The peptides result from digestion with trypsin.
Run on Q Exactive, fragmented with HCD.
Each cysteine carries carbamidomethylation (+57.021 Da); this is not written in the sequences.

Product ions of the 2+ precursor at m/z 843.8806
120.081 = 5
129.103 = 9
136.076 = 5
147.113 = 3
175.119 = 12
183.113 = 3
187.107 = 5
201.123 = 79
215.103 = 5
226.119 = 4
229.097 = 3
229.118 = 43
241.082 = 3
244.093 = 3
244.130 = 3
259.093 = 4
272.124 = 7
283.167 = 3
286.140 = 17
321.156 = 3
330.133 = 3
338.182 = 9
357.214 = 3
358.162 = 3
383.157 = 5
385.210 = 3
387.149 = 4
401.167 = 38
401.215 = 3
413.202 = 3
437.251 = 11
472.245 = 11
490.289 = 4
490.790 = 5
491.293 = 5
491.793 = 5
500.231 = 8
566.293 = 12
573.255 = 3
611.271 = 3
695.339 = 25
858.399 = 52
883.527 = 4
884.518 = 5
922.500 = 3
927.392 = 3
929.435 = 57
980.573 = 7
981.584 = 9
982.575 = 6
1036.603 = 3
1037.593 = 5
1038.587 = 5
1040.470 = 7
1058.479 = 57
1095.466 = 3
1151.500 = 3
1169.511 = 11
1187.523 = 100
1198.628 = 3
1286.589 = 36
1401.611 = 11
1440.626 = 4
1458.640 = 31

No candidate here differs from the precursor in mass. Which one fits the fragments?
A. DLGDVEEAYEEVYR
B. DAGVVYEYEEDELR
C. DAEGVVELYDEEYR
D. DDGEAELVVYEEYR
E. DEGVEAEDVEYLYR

Choice A (DLGDVEEAYEEVYR). Matched b and y ions stand at 16 for A, 2 for B, 2 for C, 3 for D and 4 for E.

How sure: 0.99
Peaks accounted for:
- y1, 175.119
- y2, 338.182
- y3, 437.251
- y4, 566.293
- y5, 695.339
- y6, 858.399
- y7, 929.435
- y8, 1058.479
- y9, 1187.523
- y10, 1286.589
- y11, 1401.611
- y12, 1458.640
- b2, 229.118
- b3, 286.140
- b4, 401.167
- b5, 500.231
- y2-NH3, 321.156
- y8-H2O, 1040.470
- y9-H2O, 1169.511
- y12-H2O, 1440.626
- b4-H2O, 383.157
- b6-H2O, 611.271
- a2, 201.123
- internal DV-CO, 187.107
- internal DV, 215.103
- internal EE-H2O, 241.082
- internal EE, 259.093
- internal GDV, 272.124
- internal VEE, 358.162
- internal LGDV, 385.210
- imm Y, 136.076